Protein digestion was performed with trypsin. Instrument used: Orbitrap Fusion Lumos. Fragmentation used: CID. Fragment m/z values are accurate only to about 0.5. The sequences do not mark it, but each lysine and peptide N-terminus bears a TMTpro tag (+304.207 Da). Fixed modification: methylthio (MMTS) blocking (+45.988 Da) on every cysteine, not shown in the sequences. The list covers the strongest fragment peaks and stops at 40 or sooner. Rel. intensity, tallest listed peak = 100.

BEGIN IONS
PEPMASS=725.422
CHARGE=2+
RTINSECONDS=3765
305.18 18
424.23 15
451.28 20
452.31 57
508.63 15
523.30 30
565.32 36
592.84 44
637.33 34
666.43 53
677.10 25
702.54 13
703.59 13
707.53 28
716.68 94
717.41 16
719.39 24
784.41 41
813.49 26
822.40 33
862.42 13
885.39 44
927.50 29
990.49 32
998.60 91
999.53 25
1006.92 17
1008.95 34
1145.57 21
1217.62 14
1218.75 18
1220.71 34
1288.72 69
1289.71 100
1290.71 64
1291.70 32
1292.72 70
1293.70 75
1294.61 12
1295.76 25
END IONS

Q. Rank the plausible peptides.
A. FANFTGGK (0.99)

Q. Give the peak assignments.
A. a1 424.23, y1 451.28, b1 452.31, b2 523.30, y3 565.32, b3 637.33, y4 666.43, prec-H2O 2+ 716.68, b4 784.41, y5 813.49, b5 885.39, y6 927.50, y7 998.60, b7 999.53

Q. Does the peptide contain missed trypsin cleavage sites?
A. It has none.

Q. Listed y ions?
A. y1, y3, y4, y5, y6 and y7.

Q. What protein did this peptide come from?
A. Ubiquitin carboxyl-terminal hydrolase 42 (USP42, Q9H9J4), residues 320 to 327.

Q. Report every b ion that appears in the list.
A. b1, b2, b3, b4, b5 and b7.